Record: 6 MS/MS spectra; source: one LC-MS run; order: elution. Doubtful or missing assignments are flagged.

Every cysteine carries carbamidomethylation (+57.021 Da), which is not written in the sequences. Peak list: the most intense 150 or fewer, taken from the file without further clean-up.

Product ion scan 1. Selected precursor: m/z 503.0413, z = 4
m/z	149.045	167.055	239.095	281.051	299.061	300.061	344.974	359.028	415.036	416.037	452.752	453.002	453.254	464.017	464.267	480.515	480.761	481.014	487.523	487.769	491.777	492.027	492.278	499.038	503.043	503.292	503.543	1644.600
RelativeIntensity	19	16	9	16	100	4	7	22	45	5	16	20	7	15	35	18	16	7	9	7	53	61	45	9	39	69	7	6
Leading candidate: unassigned

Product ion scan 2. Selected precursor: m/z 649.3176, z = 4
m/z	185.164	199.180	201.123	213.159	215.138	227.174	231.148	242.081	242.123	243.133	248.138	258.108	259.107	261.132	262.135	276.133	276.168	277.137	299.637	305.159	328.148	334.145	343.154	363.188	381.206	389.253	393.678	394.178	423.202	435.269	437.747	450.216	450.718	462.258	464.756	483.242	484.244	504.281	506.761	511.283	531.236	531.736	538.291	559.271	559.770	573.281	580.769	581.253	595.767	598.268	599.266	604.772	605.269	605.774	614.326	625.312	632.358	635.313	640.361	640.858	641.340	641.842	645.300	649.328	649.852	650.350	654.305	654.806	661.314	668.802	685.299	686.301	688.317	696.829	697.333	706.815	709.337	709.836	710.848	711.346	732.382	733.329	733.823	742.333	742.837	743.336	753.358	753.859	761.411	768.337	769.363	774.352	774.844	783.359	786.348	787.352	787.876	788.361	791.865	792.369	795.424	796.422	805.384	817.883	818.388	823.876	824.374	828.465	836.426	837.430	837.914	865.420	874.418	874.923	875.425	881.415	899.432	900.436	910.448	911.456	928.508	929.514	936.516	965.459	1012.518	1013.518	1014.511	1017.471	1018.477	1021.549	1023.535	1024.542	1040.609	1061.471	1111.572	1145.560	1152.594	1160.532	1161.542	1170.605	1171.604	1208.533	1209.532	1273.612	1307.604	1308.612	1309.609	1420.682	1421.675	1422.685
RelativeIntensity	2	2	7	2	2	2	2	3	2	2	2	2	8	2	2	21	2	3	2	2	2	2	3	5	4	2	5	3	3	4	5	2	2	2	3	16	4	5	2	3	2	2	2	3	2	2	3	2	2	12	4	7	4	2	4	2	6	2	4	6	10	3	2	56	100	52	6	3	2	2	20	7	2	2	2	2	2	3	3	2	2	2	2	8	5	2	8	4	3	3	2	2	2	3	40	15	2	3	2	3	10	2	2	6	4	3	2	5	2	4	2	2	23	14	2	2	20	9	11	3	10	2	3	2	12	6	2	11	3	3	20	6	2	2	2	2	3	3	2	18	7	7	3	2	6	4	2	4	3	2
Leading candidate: not identified

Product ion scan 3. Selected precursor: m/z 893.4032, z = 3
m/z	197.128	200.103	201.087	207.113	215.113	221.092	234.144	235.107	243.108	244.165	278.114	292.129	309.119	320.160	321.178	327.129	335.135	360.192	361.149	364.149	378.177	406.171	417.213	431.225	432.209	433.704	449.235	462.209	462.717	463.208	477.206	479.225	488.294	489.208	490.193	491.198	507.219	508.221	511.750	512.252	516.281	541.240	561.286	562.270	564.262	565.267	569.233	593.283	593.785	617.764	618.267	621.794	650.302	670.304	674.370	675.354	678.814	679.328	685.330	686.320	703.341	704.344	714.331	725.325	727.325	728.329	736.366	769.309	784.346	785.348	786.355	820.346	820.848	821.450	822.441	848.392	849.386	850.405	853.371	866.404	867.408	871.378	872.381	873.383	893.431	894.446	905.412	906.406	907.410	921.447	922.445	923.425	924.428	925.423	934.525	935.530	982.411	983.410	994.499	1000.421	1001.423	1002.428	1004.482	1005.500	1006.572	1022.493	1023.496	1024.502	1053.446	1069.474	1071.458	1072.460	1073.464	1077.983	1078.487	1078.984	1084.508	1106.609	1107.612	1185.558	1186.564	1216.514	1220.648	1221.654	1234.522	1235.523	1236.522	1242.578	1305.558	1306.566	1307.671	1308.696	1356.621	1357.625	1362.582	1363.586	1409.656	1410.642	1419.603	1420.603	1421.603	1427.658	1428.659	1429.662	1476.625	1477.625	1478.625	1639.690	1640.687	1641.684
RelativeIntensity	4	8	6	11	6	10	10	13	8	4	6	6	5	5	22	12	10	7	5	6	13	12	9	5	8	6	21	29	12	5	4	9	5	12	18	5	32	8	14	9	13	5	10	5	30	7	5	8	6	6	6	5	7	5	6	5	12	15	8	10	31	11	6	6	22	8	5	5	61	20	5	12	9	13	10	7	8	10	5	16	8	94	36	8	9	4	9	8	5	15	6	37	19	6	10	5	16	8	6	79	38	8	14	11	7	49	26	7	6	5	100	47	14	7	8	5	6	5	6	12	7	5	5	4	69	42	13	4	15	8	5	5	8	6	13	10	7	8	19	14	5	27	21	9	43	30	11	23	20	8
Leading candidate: unknown

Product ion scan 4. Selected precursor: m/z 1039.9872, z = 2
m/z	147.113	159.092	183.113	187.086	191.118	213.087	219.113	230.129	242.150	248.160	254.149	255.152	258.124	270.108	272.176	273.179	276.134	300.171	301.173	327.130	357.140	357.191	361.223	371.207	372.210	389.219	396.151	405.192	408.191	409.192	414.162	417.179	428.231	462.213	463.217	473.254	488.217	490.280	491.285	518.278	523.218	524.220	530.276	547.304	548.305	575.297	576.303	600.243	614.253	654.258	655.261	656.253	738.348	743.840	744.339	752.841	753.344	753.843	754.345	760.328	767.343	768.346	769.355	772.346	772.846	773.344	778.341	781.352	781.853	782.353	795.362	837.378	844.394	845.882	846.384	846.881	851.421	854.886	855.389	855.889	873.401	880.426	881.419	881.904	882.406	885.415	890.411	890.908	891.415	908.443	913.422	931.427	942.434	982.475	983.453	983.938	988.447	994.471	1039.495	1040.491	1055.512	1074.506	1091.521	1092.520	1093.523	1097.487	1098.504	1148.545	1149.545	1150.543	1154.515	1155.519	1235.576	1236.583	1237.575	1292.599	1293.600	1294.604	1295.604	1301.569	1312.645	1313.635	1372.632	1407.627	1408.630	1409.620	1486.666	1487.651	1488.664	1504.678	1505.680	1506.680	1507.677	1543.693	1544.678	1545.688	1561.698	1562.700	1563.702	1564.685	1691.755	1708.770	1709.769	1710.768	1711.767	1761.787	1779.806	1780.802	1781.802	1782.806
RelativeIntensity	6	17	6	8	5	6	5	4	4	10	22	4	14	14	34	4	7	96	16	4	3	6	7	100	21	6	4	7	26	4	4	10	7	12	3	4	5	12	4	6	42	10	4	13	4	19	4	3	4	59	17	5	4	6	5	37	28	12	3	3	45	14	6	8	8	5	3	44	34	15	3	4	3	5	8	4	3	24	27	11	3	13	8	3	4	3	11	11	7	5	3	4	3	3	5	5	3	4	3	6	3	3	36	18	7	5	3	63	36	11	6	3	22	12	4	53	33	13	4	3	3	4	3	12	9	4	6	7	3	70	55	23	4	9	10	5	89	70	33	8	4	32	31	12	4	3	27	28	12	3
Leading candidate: no peptide assigned

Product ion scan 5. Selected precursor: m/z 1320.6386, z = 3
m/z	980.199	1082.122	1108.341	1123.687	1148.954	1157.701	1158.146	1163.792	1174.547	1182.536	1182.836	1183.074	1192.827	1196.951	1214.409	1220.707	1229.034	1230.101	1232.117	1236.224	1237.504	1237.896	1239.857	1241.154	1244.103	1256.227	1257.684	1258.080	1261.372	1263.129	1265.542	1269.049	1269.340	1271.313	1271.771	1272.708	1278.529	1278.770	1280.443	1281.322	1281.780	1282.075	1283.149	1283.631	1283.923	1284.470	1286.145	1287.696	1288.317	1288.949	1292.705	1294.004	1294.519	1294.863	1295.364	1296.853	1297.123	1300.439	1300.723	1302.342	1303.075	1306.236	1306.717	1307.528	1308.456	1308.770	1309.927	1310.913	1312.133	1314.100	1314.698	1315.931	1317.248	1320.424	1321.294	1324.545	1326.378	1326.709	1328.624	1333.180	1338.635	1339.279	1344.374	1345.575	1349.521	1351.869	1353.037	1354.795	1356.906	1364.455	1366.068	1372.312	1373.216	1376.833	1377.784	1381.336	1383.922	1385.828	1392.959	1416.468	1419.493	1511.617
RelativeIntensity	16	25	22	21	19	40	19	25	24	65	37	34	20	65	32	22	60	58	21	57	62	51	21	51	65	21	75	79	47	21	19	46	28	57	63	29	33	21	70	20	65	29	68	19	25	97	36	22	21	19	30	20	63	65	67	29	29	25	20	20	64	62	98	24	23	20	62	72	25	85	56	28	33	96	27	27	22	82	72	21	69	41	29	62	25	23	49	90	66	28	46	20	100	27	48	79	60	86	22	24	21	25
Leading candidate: unidentified

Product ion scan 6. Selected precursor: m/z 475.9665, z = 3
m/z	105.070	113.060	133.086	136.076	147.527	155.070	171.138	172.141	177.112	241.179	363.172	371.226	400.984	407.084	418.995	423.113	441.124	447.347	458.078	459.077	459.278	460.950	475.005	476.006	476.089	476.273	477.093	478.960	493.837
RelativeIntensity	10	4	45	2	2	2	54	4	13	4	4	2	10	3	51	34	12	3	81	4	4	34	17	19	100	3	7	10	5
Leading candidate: no peptide assigned

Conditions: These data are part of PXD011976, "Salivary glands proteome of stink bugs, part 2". The biological material was derived from Nezara viridula. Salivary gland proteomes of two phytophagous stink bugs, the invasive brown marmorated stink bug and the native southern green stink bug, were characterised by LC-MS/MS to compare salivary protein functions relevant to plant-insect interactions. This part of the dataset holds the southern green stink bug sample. Sample conditions: material: salivary glands; sex and stage: mature female; extract: soluble protein extract, trypsin digest. The peptides result from digestion with trypsin. What were the spectra measured on? Q Exactive Plus.